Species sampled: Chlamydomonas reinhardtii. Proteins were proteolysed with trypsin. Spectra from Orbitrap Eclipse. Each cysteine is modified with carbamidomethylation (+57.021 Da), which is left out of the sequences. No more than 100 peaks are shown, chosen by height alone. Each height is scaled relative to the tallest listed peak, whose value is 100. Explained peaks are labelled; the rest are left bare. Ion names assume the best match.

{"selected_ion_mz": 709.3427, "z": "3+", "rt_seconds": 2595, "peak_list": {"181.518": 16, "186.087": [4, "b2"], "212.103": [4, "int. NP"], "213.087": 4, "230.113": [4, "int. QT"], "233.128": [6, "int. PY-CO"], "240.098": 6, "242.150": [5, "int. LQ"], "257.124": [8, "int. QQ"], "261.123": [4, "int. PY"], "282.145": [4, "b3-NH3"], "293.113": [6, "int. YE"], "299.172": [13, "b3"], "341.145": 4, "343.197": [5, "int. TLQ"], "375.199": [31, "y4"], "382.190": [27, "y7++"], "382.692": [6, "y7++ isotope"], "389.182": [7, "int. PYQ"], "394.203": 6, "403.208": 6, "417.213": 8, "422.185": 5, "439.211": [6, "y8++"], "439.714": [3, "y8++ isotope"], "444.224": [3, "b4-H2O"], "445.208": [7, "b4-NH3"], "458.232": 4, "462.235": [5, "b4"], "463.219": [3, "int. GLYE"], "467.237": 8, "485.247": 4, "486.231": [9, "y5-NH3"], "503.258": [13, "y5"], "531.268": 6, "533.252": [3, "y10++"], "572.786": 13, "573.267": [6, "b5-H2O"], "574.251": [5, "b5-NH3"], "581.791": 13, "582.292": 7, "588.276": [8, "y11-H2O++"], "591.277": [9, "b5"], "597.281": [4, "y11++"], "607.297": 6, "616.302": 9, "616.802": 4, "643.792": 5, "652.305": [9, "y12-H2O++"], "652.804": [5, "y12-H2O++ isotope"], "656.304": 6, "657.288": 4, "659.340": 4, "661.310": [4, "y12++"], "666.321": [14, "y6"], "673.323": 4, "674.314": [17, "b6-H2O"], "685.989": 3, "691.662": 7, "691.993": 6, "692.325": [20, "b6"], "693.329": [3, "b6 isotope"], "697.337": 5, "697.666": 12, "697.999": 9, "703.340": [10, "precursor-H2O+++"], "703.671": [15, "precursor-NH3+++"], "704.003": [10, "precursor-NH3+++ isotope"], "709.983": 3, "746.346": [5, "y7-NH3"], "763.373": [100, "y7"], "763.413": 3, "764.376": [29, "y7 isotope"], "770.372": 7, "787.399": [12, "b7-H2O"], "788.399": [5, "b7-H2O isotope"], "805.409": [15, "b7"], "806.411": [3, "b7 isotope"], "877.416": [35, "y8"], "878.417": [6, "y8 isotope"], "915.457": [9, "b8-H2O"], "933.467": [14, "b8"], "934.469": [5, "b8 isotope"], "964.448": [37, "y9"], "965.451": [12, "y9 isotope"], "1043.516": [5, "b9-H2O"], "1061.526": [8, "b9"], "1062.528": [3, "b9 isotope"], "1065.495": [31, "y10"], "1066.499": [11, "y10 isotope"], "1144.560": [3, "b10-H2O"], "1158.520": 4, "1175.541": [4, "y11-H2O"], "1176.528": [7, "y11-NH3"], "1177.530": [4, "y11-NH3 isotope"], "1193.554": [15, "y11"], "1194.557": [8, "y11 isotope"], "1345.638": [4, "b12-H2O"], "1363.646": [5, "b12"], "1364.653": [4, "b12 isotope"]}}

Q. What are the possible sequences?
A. QGLYETLQQTSNPYQGGNK
Match confidence: almost certain

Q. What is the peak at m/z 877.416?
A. The annotation at m/z 877.416 is y8, which stands for the last 8 residues (NPYQGGNK), charge 1+.